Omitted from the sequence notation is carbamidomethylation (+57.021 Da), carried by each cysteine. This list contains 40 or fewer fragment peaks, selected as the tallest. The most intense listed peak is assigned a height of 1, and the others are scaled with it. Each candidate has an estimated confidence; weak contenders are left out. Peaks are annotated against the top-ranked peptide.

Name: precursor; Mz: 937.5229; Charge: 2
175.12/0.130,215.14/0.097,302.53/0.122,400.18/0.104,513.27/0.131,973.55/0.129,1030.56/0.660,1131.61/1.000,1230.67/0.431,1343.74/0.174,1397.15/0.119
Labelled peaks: 1131.61 [y13], 1030.56 [y12], 1230.67 [y14], 1343.74 [b16], 513.27 [b6-H2O], 175.12 [y1], 973.55 [y11], 215.14 [b2]
Proposed peptides:
* LTGTSALVTGGASGLGLATAR, 90%
Mods: none | Formula: C79H140N24O28 | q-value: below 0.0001 | Order not fixed by the main ion series: L1-T2, G3-L7, G11-G16, L17-A20

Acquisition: Sample origin: Microbacterium sp. LEw-1055. Proteins separated by SDS-PAGE, bands sliced and digested with trypsin; peptides analysed by nanoLC-MS/MS on a Q Exactive HF with a 180-min gradient. Experimental condition: strain: Viu22. Protein digestion was performed with trypsin. Data were collected on Q Exactive HF.